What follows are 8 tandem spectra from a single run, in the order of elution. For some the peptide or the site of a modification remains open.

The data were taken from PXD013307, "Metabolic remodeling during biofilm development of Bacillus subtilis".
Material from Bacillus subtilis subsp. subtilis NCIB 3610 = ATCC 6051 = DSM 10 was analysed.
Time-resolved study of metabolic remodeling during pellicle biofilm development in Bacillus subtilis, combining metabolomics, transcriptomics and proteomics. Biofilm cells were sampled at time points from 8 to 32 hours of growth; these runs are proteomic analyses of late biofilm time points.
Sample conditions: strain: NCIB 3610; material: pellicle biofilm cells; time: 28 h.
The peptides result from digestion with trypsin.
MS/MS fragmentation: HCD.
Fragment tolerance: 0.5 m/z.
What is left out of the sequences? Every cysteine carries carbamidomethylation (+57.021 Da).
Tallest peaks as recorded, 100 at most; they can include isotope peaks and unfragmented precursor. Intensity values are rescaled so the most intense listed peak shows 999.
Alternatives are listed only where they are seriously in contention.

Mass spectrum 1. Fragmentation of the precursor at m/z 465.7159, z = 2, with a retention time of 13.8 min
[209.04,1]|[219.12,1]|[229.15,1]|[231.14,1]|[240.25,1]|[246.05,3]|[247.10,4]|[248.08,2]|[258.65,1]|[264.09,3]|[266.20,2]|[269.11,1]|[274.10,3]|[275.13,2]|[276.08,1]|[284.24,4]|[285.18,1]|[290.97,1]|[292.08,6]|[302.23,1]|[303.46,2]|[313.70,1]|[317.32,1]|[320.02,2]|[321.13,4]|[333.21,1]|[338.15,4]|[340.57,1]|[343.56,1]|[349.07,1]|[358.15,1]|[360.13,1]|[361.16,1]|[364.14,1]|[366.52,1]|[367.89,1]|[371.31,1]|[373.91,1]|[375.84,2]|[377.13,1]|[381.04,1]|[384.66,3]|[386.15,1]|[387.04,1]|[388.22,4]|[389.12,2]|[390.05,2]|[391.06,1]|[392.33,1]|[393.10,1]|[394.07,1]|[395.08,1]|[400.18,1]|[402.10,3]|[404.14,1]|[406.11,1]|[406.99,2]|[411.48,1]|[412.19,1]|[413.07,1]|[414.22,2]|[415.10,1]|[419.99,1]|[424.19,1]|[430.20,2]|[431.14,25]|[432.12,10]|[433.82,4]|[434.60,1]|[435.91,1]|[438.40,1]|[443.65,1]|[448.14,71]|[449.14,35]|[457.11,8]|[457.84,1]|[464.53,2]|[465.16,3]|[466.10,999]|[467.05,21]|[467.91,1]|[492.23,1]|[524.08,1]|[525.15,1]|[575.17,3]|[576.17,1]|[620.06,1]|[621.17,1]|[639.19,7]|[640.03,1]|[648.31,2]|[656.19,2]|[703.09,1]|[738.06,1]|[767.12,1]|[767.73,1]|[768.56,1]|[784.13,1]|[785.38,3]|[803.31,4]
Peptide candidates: {"YKDEM[+15.9949]TK": "fairly confident, 90%"}
Intensity explained: 2%; Organism: Bacillus subtilis; Order not fixed by the main ion series: Y1-K2, D3-K7
Peak labels:
* 264.09 = a2
* 274.10 = b2-H2O
* 292.08 = b2
* 390.05 = b3-NH3
* 639.19 = y5
* 640.03 = y5 M+1

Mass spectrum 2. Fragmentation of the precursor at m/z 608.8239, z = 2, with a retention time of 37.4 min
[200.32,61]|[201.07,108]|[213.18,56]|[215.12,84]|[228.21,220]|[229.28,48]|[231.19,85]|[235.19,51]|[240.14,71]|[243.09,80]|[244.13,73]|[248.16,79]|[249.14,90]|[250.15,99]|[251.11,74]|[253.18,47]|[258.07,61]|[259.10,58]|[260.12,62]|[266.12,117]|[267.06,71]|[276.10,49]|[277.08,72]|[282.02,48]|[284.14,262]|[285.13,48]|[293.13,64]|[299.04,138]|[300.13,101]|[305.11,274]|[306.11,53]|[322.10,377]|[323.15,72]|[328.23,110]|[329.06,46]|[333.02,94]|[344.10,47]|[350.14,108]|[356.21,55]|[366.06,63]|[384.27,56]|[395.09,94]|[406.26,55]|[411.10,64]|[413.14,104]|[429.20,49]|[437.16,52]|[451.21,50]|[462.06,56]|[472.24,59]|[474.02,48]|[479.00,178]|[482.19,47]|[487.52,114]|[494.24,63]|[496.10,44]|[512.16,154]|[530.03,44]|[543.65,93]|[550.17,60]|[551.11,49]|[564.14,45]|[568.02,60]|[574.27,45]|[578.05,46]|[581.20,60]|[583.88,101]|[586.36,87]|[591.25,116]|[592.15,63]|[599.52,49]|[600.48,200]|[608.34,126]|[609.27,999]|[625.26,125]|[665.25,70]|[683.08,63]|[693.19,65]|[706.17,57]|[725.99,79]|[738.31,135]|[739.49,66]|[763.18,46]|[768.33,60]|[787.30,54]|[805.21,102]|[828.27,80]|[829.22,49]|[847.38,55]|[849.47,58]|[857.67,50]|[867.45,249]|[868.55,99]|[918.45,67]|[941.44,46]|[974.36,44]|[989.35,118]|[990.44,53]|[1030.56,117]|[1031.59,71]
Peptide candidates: {"WYELIVEHK": "confident, 99%"}
Intensity explained: 24%; Organism: Bacillus subtilis; Order not fixed by the main ion series: H8-K9
Peak labels:
* 266.12 = y2-H2O
* 284.14 = y2
* 322.10 = a2
* 350.14 = b2
* 413.14 = y3
* 451.21 = a3
* 479.00 = b3
* 512.16 = y4
* 574.27 = b4-H2O
* 625.26 = y5
* 738.31 = y6
* 739.49 = y6 M+1
* 867.45 = y7
* 868.55 = y7 M+1
* 1030.56 = y8
* 1031.59 = y8 M+1

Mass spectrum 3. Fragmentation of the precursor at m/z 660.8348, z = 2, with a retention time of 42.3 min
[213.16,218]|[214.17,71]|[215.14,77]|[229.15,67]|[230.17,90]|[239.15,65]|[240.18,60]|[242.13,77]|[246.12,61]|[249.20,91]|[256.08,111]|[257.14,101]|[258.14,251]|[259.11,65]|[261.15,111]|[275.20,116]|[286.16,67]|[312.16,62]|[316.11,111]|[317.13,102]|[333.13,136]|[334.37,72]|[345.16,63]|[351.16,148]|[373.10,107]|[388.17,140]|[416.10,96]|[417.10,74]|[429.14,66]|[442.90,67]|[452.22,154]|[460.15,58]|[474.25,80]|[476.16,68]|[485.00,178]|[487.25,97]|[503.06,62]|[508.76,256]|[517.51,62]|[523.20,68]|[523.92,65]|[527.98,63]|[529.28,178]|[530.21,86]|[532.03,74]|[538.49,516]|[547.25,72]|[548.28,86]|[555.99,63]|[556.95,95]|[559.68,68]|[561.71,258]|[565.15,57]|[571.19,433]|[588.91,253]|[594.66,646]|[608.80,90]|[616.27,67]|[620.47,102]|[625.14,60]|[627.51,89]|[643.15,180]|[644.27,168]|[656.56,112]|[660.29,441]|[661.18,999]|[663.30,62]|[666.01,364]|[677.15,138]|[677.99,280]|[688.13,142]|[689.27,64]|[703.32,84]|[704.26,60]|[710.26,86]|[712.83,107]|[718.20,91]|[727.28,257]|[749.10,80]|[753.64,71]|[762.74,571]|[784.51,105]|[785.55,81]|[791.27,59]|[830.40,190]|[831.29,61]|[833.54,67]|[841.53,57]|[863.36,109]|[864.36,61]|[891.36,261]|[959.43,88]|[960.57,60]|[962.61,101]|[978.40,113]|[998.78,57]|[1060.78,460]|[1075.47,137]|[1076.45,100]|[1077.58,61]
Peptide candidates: {"IM[+15.9949]TEWDIVAAR": "fairly confident, 90%"}
Intensity explained: 12%; Organism: Bacillus subtilis; Order not fixed by the main ion series: I1-M2, V8-A9, A10-R11
Peak labels:
* 246.12 = y2
* 261.15 = b2
* 416.10 = y4
* 529.28 = y5
* 677.15 = b5
* 830.40 = y7
* 831.29 = y7 M+1
* 959.43 = y8
* 960.57 = y8 M+1
* 1060.78 = y9
* 1075.47 = b9
* 1076.45 = b9 M+1

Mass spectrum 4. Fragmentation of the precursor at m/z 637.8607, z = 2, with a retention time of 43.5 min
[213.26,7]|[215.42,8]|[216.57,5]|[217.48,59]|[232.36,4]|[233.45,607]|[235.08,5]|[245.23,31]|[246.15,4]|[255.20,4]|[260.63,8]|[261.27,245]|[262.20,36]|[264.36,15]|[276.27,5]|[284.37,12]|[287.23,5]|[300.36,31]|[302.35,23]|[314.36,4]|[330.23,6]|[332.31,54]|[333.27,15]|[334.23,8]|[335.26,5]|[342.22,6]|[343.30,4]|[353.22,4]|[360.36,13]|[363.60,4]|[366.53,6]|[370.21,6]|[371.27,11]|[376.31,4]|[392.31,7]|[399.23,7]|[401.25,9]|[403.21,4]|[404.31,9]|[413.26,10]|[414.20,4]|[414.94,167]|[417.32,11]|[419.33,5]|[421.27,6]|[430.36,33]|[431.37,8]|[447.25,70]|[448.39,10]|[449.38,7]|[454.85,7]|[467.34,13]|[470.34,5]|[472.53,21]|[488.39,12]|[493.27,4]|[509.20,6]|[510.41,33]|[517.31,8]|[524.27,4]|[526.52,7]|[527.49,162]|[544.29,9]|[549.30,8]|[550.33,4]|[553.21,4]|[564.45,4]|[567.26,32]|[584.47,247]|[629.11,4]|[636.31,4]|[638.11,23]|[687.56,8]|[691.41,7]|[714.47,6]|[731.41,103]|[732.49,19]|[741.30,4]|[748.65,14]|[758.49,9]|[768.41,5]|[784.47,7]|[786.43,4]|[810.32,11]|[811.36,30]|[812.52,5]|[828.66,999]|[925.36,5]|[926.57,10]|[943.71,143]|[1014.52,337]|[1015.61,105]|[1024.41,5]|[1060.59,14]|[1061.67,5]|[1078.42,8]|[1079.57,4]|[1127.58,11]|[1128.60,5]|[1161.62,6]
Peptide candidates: {"ITGGGMAAVIGLSK": "tentative, 60%", "EEQKTDIVALK picked at isotope +1": "doubtful, 5%"}
Peak labels under the best match: -

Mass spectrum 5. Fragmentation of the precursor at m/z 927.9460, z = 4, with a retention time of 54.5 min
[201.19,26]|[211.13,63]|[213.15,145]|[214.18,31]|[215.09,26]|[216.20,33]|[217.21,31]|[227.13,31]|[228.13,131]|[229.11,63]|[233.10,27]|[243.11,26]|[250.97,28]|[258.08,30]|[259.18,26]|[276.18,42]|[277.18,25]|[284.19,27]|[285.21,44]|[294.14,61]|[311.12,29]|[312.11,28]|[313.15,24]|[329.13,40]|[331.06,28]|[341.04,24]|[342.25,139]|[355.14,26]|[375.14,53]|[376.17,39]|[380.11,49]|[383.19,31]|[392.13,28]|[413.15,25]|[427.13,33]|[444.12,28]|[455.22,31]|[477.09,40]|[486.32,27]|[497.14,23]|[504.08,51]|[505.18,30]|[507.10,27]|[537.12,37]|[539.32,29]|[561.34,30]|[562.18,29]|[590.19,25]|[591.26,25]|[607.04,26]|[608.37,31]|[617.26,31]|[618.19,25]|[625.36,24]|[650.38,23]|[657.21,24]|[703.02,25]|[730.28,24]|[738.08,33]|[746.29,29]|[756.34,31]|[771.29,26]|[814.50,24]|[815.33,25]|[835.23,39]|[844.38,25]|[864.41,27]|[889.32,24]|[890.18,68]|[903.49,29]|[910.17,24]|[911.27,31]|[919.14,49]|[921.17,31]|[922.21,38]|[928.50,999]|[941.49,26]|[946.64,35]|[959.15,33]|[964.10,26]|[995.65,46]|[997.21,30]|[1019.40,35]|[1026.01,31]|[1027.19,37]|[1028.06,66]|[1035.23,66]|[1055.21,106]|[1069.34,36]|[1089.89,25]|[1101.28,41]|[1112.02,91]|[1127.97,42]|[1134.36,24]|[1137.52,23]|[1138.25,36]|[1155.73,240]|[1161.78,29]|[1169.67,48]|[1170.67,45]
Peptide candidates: {"LNTDYIDLFYIHFPDEHTPKDEAVNALNEM[+15.9949]K": "confident, 99%"}
Intensity explained: 9%; Organism: Bacillus subtilis; Order not fixed by the main ion series: L1-N2, Y5-I11, F13-D21, E22-A26, N28-E29, M30-K31
Peak labels:
* 228.13 = b2
* 294.14 = y2
* 329.13 = b3
* 444.12 = b4
* 537.12 = y4
* 650.38 = y5
* 1101.28 = y19++
* 1134.36 = y10
* 1169.67 = y20++

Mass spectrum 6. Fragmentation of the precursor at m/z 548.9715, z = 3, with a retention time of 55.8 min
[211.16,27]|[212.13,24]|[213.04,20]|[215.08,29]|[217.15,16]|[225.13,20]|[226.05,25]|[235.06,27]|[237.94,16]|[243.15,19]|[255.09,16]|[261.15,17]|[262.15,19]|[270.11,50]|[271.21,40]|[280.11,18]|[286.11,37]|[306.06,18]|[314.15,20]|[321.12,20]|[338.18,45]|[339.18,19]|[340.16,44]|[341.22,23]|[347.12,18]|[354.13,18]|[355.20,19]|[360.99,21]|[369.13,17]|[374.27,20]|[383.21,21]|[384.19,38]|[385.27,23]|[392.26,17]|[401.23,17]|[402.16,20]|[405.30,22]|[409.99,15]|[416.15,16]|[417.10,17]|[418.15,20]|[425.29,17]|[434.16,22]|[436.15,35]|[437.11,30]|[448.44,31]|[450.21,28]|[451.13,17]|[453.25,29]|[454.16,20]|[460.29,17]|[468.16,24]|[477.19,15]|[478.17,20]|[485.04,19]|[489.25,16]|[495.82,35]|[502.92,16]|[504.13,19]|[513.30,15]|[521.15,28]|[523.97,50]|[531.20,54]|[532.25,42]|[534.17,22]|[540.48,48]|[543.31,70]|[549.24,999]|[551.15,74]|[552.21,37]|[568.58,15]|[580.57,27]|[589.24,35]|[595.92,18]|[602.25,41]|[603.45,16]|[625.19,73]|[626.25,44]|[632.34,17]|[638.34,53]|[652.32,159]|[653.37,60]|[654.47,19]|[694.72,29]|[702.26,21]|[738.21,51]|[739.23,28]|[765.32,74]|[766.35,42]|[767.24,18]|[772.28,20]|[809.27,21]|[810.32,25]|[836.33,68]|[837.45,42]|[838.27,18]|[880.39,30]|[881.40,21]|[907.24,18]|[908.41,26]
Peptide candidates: {"LGDPIELAALTNVYR": "confident, 99%"}
Intensity explained: 19%; Organism: Bacillus subtilis; Order not fixed by the main ion series: L1-D3, P4-E6, L7-A8, N12-V13, Y14-R15
Peak labels:
* 286.11 = b3
* 338.18 = y2
* 405.30 = b8++
* 551.15 = y4
* 625.19 = b6
* 652.32 = y5
* 653.37 = y5 M+1
* 765.32 = y6
* 809.27 = b8
* 836.33 = y7
* 837.45 = y7 M+1
* 880.39 = b9
* 881.40 = b9 M+1

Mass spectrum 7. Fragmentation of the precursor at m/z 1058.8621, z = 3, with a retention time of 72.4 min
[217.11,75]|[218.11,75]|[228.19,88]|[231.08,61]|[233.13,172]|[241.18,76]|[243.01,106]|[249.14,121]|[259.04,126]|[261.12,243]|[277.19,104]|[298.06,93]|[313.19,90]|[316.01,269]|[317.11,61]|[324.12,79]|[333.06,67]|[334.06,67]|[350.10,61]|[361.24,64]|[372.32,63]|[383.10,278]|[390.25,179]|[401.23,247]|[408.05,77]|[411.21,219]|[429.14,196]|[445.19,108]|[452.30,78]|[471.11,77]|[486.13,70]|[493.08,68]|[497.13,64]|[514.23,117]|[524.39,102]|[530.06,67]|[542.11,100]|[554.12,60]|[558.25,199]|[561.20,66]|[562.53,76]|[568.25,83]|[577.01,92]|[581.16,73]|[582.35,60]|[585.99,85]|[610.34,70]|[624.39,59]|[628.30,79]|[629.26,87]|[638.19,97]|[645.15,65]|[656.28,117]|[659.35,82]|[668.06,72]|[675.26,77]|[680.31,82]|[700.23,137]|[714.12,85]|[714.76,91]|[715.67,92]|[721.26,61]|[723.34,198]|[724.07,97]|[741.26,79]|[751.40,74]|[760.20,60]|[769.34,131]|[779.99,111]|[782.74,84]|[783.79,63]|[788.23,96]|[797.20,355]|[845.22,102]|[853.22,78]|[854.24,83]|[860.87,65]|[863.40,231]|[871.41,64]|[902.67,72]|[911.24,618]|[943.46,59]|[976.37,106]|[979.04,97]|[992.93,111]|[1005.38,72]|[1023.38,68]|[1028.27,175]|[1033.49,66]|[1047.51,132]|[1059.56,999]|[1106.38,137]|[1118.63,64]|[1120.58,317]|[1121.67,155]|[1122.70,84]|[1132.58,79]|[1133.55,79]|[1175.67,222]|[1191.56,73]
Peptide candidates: {"EFEENIRDHFQFLDYAPILFMSALTK": "confident, 99%"}
Intensity explained: 20%; Organism: Bacillus subtilis; Order not fixed by the main ion series: E1-F2, E3-D8, F12-D14, P17-A23, L24-K26
Peak labels:
* 249.14 = a2
* 277.19 = b2
* 361.24 = y3
* 585.99 = b9++
* 659.35 = b10++
* 723.34 = b11++
* 797.20 = y7 or b12++
* 911.24 = b14++
* 1028.27 = b16++
* 1033.49 = b8
* 1120.58 = y10
* 1121.67 = y10 M+1
* 1191.56 = y11

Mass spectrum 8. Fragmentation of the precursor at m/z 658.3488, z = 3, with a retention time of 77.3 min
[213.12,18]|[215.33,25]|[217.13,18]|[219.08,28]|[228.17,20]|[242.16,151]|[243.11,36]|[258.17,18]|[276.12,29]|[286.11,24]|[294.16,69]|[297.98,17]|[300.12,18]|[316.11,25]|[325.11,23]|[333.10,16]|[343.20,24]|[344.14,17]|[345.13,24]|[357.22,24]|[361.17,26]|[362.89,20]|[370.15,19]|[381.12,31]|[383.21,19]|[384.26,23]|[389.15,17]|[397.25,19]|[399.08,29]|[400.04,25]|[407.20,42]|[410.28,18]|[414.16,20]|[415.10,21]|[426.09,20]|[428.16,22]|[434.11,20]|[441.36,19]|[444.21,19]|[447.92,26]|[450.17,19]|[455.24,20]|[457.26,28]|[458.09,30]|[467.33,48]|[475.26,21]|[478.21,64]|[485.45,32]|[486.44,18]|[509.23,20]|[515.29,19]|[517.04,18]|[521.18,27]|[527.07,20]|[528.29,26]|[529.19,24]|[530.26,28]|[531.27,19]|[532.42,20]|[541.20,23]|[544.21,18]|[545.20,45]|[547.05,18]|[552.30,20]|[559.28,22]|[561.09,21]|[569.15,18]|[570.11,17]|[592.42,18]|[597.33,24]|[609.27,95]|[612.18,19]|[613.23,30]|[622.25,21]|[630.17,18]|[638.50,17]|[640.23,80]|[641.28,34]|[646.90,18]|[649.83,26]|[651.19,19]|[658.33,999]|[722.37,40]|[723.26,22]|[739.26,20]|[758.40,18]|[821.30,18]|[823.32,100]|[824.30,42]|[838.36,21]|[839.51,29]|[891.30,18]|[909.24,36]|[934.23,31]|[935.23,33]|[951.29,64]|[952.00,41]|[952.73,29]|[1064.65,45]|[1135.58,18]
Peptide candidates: {"GLAFSSGM[+15.9949]AAIQTIMALFK": "confident, 99%"}
Intensity explained: 23%; Organism: Bacillus subtilis; Order not fixed by the main ion series: G1-A3, F4-A9, F18-K19
Peak labels:
* 242.16 = b3
* 294.16 = y2
* 407.20 = y3
* 455.24 = b10++
* 478.21 = y4
* 545.20 = b6-H2O
* 609.27 = y5
* 722.37 = y6
* 723.26 = y6 M+1
* 823.32 = y7
* 824.30 = y7 M+1
* 838.36 = b9
* 909.24 = b10
* 951.29 = y8
* 1064.65 = y9
* 1135.58 = y10